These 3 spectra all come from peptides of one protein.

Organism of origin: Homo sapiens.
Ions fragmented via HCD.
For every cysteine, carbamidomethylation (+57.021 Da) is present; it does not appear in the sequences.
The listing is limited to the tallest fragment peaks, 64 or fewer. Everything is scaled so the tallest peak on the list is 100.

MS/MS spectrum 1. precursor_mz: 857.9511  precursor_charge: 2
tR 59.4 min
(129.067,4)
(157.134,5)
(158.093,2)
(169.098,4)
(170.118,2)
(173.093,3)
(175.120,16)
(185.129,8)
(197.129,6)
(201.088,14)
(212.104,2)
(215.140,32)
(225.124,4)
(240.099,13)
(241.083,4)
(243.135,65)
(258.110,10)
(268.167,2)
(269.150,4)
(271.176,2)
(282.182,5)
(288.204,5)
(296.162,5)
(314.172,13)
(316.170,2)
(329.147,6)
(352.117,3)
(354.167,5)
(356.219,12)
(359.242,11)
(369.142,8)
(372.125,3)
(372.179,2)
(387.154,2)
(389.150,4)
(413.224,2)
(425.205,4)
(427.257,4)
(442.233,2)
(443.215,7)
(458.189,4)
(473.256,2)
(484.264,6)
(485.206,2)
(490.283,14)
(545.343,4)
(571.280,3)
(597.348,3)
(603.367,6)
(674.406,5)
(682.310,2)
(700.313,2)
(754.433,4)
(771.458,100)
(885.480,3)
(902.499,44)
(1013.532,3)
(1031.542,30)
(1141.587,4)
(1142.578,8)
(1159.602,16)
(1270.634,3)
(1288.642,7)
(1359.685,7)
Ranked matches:
  IEIAEQEMPALMALR (0.99)
Explained peaks: internal IA-CO (157.134), y(1)-NH3+ (158.093), internal PA (169.098), internal AE-CO (173.093), y(1)+ (175.120), internal IA (185.129), internal AE (201.088), a(2)+ (215.140), b(2)-H2O+ (225.124), internal EQ-H2O (240.099), b(2)+ (243.135), internal EQ (258.110), y(2)-NH3+ (271.176), internal PAL (282.182), y(2)+ (288.204), internal EIA-H2O (296.162), internal EIA (314.172), internal ALM (316.170), internal AEQ (329.147), b(3)+ (356.219), y(3)+ (359.242), internal EQE-H2O (369.142), internal EQE (387.154), internal QEM (389.150), internal MPAL (413.224), b(4)+ (427.257), internal IAEQ (442.233), internal EIAE (443.215), internal AEQE (458.189), y(4)-NH3+ (473.256), internal PALMA (484.264), y(4)+ (490.283), internal PALMAL (597.348), y(5)+ (603.367), y(6)+ (674.406), y(7)-NH3+ (754.433), y(7)+ (771.458), y(8)-NH3+ (885.480), y(8)+ (902.499), y(9)-H2O+ (1013.532), y(9)+ (1031.542), y(10)-H2O+ (1141.587), y(10)-NH3+ (1142.578), y(10)+ (1159.602), y(11)-H2O+ (1270.634), y(11)+ (1288.642), y(12)+ (1359.685)

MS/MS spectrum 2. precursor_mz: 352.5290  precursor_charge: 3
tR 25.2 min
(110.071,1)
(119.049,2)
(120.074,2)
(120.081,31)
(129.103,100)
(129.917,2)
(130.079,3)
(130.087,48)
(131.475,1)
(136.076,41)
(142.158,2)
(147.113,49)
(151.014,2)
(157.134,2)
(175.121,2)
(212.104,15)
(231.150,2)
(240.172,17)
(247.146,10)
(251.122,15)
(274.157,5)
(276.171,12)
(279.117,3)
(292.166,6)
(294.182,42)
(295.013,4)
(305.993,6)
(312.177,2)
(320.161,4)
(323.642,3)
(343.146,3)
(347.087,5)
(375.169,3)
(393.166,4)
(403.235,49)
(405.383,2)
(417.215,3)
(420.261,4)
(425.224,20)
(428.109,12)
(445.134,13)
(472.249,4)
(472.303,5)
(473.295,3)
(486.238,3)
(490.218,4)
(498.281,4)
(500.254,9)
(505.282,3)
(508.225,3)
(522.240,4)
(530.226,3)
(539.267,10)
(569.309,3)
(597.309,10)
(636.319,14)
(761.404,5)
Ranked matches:
  KKYPNMFK (0.99)
Explained peaks: Imm-F (120.081), b(2)++ (129.103), y(1)-NH3+ (130.087), Imm-Y (136.076), y(1)+ (147.113), internal PN (212.104), b(2)-NH3+ (240.172), internal MF-CO (251.122), y(2)-H2O+ (276.171), internal MF (279.117), internal KY (292.166), y(2)+ (294.182), internal PNM (343.146), internal YPN (375.169), b(3)-NH3+ (403.235), b(3)+ (420.261), y(3)+ (425.224), y(4)-NH3+ (522.240), y(4)+ (539.267), y(5)+ (636.319)

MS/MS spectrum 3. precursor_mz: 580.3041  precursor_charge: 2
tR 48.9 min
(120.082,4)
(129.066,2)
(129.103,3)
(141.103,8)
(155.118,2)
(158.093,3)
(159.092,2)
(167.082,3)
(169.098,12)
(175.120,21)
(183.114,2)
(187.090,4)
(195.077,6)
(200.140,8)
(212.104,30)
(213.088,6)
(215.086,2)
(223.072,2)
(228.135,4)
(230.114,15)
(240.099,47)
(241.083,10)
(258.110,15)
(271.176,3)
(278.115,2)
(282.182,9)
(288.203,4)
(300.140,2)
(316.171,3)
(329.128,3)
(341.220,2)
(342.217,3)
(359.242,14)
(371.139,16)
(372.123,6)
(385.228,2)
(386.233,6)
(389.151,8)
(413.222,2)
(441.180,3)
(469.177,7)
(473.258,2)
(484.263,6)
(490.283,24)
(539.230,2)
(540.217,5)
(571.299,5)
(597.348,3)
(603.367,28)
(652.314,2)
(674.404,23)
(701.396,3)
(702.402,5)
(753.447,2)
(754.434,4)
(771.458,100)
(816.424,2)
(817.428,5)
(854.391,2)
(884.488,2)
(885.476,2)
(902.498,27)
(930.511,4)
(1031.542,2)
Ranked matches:
  QEMPALMALR (0.99)
Explained peaks: internal PA-CO (141.103), y(1)-NH3+ (158.093), internal PA (169.098), y(1)+ (175.120), a(2)+ (230.114), b(2)-H2O+ (240.099), b(2)-NH3+ (241.083), b(2)+ (258.110), y(2)-NH3+ (271.176), internal PAL (282.182), y(2)+ (288.203), internal MPA (300.140), internal ALM (316.171), y(3)-NH3+ (342.217), y(3)+ (359.242), b(3)-H2O+ (371.139), b(3)-NH3+ (372.123), y(7)++ (386.233), b(3)+ (389.151), internal MPAL (413.222), b(4)-NH3+ (469.177), y(4)-NH3+ (473.258), internal PALMA (484.263), y(4)+ (490.283), b(5)-H2O+ (539.230), b(5)-NH3+ (540.217), precursor-H2O++ (571.299), internal PALMAL (597.348), y(5)+ (603.367), b(6)-H2O+ (652.314), y(6)+ (674.404), y(7)-NH3+ (754.434), y(7)+ (771.458), b(8)-H2O+ (854.391), y(8)-NH3+ (885.476), y(8)+ (902.498), y(9)+ (1031.542)

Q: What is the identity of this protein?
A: Adenosylhomocysteinase 3 (AHCYL2, Q96HN2).

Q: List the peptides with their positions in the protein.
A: IEIAEQEMPALMALR (201-215), QEMPALMALR (206-215), KKYPNMFK (320-327).

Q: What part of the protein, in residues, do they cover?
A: The coverage comes to 23 of 611 residues, or 4%.